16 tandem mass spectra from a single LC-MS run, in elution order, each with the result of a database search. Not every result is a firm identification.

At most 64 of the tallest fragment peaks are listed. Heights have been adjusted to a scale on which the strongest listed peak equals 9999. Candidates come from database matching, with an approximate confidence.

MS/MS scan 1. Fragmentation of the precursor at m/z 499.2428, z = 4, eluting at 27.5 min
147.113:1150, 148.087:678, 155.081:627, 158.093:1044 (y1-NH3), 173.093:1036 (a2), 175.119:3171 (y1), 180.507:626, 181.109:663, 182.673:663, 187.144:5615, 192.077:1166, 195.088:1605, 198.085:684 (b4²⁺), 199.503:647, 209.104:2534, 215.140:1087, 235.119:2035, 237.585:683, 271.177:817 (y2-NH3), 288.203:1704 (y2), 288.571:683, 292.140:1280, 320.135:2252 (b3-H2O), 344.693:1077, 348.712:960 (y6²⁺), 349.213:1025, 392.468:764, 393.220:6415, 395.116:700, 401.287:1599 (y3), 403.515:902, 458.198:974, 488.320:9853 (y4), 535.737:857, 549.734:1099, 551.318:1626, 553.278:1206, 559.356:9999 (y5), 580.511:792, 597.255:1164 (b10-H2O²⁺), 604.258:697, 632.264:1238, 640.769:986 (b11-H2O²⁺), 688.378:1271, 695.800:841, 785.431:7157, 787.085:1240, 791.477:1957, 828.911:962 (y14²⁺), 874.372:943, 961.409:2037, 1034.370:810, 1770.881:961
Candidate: EAHGTWERDESHASIIR - 99%
Formula: C84H128N28O29 | Theoretical neutral mass: 1992.9402 Da

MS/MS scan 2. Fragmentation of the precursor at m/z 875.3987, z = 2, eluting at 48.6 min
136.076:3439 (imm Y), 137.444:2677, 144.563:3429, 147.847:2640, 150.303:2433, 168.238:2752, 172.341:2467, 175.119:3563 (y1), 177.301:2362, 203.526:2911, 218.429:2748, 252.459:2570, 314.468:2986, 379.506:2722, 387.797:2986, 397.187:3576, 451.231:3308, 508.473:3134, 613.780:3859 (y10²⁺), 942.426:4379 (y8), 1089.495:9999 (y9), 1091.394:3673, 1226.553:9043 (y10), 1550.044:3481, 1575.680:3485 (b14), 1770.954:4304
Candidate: GYGFVHFETHEAAER - 90%
Formula: C79H108N22O24 | Theoretical neutral mass: 1748.7907 Da | Organism: Dicentrarchus labrax

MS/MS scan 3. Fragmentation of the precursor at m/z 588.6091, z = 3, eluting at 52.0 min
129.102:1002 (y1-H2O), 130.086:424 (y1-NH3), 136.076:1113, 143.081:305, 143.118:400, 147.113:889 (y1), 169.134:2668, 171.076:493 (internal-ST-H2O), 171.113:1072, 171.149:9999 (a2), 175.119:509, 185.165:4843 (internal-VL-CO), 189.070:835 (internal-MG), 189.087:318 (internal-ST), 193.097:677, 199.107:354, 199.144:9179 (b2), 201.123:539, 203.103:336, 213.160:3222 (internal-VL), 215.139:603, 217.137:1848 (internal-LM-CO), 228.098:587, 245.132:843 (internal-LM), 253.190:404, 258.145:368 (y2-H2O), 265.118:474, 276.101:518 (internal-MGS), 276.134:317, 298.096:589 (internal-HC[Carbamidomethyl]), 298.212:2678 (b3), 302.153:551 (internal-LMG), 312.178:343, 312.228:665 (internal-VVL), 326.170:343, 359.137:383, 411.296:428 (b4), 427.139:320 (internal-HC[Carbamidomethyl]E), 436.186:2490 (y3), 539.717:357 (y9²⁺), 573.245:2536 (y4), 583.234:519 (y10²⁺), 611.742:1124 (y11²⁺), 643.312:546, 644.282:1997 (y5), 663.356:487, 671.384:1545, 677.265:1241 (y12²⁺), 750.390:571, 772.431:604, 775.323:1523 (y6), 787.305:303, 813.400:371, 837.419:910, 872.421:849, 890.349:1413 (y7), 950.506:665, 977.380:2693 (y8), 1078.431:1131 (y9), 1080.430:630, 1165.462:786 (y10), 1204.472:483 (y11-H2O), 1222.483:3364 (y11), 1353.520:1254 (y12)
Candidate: VVVLMGSTSDMAHC[Carbamidomethyl]EK - 99%
Formula: C72H122N20O25S3 | Theoretical neutral mass: 1762.8052 Da | Organism: Dicentrarchus labrax

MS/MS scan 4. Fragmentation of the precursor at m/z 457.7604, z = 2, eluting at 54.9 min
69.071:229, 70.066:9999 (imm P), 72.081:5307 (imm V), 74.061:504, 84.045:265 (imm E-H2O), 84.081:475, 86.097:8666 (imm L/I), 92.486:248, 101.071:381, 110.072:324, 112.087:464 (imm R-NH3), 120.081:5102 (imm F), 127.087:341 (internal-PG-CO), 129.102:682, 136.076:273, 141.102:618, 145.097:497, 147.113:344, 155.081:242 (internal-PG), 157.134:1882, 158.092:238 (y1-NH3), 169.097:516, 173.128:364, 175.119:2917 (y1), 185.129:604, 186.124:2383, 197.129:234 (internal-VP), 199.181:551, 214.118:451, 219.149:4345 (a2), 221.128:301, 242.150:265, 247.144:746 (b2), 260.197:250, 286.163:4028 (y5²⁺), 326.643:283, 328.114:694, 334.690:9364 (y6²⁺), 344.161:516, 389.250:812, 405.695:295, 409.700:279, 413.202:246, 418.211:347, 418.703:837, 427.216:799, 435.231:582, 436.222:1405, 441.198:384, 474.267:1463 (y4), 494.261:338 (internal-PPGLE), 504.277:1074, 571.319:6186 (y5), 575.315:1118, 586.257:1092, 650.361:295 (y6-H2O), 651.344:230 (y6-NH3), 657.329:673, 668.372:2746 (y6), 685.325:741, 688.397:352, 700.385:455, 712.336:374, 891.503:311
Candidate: FVPPGLER - 80%

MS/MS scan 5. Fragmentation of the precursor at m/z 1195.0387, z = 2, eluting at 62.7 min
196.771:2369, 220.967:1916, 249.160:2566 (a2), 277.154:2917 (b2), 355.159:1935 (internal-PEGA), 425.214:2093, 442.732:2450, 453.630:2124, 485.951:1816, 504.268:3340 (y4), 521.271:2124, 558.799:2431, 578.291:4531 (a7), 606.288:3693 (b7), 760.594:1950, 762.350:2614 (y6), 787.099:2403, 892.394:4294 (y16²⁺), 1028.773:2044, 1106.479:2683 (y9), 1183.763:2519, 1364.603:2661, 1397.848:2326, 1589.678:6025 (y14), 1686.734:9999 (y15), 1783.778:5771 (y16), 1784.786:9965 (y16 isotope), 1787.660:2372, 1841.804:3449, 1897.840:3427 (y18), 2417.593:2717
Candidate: LYGSAGGPPPEGAESEQEEKDEL - 90%
Formula: C101H153N25O42 | Theoretical neutral mass: 2388.0605 Da | Organism: Dicentrarchus labrax

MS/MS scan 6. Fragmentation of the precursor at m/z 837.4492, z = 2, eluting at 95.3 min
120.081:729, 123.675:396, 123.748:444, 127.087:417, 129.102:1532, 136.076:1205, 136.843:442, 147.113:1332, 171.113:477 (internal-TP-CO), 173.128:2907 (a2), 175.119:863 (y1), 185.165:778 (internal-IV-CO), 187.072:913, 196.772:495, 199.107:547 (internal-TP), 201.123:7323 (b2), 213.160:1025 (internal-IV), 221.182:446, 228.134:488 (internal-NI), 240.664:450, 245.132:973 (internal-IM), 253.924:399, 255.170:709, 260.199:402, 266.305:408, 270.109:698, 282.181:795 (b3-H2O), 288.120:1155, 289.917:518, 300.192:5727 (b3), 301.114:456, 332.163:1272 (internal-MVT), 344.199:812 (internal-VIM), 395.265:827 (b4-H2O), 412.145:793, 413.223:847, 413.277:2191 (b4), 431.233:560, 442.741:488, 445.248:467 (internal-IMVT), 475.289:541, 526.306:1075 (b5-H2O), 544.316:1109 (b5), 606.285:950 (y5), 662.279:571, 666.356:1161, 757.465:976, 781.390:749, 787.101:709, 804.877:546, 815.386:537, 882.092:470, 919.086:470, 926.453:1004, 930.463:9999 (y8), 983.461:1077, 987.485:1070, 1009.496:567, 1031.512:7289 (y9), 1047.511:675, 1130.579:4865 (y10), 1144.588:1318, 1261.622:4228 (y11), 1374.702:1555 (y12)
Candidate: SIVIMVTPNISEQSR - 99%
Formula: C71H124N20O24S | Theoretical neutral mass: 1672.8818 Da | Organism: Dicentrarchus labrax

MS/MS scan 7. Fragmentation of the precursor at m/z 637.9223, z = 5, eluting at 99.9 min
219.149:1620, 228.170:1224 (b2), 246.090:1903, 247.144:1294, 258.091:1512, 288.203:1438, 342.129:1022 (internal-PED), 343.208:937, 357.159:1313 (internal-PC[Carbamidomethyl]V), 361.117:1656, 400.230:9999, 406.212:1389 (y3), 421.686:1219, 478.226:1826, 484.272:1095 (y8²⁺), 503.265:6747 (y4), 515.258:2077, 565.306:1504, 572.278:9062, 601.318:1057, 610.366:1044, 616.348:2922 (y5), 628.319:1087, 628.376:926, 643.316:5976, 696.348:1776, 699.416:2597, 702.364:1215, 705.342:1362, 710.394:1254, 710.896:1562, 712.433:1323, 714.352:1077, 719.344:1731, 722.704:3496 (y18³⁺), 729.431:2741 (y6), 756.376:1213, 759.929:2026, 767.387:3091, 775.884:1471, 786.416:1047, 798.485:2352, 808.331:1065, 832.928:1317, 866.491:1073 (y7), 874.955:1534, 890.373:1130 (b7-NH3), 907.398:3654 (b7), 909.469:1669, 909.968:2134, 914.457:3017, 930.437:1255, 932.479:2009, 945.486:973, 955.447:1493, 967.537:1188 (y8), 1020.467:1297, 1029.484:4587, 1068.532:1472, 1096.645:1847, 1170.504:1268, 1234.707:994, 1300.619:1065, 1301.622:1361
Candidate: VKEFC[Carbamidomethyl]ENLPEDSREQIIMTHILPC[Carbamidomethyl]VK - 90%
Formula: C138H225N37O43S3 | Theoretical neutral mass: 3184.5719 Da
Another precursor seems to contribute: NMDFAMNLYR/2 at m/z 637.79, with b2 246.09, b3 361.12, y4 565.31, y5 696.35, y6 767.39, y7 914.46, y8 1029.48

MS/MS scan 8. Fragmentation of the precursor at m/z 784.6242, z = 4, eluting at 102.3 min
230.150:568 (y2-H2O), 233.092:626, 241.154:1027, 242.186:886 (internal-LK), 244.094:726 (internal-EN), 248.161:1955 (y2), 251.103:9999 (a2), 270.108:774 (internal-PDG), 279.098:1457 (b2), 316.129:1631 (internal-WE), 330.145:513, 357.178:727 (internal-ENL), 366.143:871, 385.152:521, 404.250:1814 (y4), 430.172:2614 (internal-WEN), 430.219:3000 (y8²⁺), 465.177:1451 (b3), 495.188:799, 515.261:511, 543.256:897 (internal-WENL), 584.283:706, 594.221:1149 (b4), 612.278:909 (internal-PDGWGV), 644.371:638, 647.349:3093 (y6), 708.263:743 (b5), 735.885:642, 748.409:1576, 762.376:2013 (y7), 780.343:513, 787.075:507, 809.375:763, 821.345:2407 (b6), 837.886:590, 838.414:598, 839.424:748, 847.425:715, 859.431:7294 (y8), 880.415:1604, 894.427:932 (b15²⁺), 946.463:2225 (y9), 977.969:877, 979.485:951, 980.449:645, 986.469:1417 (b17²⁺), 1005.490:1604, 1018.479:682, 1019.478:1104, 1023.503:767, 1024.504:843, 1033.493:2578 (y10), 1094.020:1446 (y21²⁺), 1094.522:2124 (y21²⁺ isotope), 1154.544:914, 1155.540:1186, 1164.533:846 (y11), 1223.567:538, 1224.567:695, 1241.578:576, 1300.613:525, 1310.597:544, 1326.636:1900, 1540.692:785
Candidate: DYWENLKPASGRPLC[Carbamidomethyl]PSMSSPDGWGVTK - 99%
Formula: C138H207N37O43S2 | Theoretical neutral mass: 3134.4590 Da

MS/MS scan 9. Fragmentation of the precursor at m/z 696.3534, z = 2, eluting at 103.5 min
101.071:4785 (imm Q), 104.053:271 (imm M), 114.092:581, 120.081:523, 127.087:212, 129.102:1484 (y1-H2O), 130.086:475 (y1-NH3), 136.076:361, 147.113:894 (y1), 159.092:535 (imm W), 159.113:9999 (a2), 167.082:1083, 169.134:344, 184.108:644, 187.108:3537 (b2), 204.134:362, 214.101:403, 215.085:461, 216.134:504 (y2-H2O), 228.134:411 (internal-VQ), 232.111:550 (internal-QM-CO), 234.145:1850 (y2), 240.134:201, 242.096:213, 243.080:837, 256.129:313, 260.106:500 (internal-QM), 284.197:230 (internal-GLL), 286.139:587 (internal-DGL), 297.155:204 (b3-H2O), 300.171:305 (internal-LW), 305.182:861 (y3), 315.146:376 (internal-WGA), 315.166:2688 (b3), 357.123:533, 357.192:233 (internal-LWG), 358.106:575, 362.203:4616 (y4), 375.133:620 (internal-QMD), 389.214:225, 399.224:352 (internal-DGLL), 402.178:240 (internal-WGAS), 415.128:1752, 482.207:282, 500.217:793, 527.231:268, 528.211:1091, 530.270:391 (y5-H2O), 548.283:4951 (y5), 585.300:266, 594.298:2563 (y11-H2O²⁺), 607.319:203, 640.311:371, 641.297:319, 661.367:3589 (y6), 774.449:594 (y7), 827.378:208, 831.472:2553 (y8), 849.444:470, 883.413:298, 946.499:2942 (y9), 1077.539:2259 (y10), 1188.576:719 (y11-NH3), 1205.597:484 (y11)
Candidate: SVQMDGLLWGASK - 99%
Formula: C61H98N16O19S | Theoretical neutral mass: 1390.6915 Da | Organism: Dicentrarchus labrax

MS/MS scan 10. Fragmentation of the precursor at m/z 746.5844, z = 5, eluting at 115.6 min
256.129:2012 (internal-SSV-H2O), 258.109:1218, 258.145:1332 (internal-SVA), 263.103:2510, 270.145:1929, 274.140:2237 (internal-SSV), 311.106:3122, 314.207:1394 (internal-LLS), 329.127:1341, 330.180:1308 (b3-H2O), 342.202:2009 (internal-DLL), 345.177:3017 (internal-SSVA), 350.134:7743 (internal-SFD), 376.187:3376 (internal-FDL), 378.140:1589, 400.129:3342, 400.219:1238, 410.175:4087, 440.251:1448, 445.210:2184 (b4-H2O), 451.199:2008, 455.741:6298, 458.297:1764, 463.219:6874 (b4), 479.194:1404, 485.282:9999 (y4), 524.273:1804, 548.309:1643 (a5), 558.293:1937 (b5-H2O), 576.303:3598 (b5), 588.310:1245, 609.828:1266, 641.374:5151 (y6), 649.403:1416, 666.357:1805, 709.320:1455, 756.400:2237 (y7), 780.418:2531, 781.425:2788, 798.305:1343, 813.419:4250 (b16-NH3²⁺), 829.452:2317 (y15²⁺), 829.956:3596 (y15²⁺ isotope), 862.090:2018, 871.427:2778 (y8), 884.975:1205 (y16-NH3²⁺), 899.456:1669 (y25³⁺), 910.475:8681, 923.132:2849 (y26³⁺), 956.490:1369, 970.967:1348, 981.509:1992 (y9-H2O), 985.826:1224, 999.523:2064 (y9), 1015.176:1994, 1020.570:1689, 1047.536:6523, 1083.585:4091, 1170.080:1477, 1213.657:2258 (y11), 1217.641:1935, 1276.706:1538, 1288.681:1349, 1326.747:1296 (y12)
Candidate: ISFDLLSSVALSGTNHEGDQPPHLTLKDDGVPVNR - 90%
Formula: C162H258N46O55 | Theoretical neutral mass: 3727.8806 Da | Organism: Dicentrarchus labrax
Another precursor seems to contribute: EQC[Carbamidomethyl]C[Carbamidomethyl]VSLAAGLPHFSSGIFR/3 at m/z 746.03, with b2 258.11, y6 666.36, y9 1047.54, y11 1217.64, y12 1288.68

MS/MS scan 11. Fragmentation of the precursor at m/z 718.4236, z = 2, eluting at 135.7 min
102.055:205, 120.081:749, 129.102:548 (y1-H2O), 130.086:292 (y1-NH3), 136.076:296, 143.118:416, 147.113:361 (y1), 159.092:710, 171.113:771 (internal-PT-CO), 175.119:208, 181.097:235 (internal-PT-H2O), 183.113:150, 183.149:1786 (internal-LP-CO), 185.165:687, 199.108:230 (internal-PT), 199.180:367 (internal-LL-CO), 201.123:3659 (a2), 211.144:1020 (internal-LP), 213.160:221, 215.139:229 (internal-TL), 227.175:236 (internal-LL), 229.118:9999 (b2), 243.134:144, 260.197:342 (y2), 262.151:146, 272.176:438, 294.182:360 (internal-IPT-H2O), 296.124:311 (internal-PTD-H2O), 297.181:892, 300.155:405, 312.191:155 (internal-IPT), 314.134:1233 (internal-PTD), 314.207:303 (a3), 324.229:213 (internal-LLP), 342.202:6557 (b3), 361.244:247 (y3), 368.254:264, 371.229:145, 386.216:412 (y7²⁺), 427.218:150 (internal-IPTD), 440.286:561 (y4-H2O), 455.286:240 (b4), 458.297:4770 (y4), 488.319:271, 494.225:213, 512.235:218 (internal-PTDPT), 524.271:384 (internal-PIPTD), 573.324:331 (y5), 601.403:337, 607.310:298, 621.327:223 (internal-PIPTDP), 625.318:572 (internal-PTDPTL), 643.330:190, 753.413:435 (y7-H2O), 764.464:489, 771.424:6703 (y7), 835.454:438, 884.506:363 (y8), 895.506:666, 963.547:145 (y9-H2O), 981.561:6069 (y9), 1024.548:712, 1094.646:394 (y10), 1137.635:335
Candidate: DLLLPIPTDPTLK - 99%
Formula: C67H114N14O20 | Theoretical neutral mass: 1434.8334 Da | Organism: Dicentrarchus labrax

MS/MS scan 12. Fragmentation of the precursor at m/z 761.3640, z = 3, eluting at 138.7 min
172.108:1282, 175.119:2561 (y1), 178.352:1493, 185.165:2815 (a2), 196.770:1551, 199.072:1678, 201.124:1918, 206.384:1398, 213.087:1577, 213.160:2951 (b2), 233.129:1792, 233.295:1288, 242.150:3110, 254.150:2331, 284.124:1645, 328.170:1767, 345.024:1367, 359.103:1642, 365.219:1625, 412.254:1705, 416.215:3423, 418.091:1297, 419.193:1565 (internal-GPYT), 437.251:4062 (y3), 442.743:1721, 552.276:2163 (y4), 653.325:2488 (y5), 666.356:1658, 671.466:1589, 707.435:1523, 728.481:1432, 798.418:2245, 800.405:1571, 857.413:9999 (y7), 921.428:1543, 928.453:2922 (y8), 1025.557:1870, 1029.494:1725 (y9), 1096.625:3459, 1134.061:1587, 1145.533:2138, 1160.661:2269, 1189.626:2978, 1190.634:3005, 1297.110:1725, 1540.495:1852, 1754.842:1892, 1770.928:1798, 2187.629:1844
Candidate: VLGPYTFSIC[Carbamidomethyl]DTAGFTDYVR - 90%
Formula: C104H152N24O32S | Theoretical neutral mass: 2281.0725 Da

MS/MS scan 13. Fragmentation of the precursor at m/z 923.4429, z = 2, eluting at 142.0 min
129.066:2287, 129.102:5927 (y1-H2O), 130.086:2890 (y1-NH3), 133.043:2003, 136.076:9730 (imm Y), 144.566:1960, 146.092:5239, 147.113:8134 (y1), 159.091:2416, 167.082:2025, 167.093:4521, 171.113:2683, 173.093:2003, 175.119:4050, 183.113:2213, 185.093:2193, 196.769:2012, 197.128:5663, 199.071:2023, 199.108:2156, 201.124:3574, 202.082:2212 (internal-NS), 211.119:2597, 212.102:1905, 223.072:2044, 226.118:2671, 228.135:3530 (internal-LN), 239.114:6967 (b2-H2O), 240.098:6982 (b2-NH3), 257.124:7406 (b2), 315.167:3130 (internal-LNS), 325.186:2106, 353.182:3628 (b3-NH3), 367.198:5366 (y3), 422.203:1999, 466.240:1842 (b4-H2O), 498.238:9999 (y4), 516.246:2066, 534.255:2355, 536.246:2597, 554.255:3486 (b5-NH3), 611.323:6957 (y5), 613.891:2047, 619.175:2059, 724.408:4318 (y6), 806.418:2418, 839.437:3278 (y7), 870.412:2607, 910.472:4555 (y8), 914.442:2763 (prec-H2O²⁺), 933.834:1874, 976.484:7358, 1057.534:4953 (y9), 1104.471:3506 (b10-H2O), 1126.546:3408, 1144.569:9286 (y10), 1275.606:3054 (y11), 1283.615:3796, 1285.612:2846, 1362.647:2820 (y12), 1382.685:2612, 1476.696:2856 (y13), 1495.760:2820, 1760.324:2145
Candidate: QQLNSMSFADIIMGYK - 90%
Formula: C81H128N20O25S2 | Theoretical neutral mass: 1844.8801 Da | Organism: Dicentrarchus labrax

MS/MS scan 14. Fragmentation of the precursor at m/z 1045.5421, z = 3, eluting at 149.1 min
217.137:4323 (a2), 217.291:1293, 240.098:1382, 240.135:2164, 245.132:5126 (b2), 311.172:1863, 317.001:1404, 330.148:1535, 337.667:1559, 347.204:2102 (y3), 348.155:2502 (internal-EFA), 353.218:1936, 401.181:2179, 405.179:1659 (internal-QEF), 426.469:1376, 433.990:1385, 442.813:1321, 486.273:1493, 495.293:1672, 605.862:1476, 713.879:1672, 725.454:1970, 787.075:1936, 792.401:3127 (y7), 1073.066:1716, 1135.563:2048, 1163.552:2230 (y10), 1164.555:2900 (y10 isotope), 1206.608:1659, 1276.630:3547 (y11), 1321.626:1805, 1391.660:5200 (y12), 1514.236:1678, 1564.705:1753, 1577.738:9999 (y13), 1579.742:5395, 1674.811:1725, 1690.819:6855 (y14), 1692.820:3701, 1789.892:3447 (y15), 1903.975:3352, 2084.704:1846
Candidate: LMAQEFAALGTVLVLWDINQEGMKETAR - 90%
Formula: C139H224N36O42S2 | Theoretical neutral mass: 3133.5940 Da | Organism: Dicentrarchus labrax

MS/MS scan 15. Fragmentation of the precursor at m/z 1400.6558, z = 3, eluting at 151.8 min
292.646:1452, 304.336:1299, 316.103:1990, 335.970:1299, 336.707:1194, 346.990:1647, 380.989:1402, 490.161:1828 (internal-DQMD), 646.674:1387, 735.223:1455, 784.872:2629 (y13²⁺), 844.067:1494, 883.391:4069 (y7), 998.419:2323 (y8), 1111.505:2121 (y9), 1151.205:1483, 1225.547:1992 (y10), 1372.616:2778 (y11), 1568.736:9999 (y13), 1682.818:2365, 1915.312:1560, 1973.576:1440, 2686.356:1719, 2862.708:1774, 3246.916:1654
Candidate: EALSTYGSDSQMTSLLDQMDVFVLPVFNIDGYDYTHK - 60%

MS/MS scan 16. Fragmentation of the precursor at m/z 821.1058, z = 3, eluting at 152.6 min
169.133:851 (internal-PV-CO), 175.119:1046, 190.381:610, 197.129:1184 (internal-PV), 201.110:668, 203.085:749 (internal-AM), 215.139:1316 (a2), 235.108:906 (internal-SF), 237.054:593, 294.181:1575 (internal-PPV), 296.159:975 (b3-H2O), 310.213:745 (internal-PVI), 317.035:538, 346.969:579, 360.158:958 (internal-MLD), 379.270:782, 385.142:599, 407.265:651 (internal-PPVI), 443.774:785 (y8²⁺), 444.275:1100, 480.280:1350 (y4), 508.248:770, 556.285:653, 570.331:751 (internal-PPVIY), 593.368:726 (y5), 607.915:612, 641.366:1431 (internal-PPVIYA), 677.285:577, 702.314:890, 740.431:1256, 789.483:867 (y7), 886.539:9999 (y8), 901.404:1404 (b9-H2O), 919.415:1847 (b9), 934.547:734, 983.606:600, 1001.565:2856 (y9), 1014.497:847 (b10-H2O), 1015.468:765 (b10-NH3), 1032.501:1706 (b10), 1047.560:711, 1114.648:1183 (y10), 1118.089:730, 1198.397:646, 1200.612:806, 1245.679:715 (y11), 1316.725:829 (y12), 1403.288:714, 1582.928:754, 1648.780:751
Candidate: ELAGSFENAILAMLDPPVIYAVK - 90%
Formula: C114H181N25O33S | Theoretical neutral mass: 2460.2974 Da

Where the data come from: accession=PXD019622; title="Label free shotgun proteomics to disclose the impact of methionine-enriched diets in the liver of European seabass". The sample comes from Dicentrarchus labrax. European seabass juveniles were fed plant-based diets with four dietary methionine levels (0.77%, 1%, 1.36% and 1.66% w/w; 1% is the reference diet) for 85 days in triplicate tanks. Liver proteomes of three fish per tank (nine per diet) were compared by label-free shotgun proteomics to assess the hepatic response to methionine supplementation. Sample details: material: liver; time: 85 days of feeding. enzyme=trypsin. Run on Q Exactive.